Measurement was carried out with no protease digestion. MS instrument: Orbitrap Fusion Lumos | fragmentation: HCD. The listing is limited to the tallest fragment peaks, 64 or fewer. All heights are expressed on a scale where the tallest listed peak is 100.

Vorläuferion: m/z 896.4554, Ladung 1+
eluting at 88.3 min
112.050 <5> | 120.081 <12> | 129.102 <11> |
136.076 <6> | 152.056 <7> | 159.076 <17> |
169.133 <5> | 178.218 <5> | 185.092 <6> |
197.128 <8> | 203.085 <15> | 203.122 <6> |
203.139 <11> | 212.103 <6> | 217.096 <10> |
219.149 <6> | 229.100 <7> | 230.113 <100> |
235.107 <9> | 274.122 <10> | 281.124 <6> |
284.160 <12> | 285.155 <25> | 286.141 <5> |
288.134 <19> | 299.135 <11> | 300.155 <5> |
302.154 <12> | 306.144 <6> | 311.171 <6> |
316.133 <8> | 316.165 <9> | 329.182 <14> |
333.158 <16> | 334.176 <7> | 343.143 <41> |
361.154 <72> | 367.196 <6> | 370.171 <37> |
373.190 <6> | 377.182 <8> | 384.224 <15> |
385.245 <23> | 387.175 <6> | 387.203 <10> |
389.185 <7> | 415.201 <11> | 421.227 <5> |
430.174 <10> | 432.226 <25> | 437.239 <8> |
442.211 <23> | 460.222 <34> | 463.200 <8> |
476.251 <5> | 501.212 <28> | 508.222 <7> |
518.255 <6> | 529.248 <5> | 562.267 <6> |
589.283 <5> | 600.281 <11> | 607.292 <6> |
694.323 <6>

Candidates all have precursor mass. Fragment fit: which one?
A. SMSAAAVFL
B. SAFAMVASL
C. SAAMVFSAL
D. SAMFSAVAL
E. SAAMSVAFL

C, peptide SAAMVFSAL. The matched b and y ions number 0 for A, 5 for B, 8 for C, 3 for D and 3 for E.

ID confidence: almost certain
Annotation: 120.08 = imm(F) | 159.08 = b2 | 203.14 = y2 | 230.11 = b3 | 274.12 = internal AAM | 288.13 = internal FSA-H2O | 302.15 = internal AMV | 306.14 = internal FSA | 316.17 = internal VFS-H2O | 333.16 = a4 | 334.18 = internal VFS | 343.14 = b4-H2O | 361.15 = b4 | 373.19 = internal AAMV | 432.23 = a5 | 437.24 = y4 | 442.21 = b5-H2O | 460.22 = b5 | 589.28 = b6-H2O | 607.29 = b6 | 694.32 = b7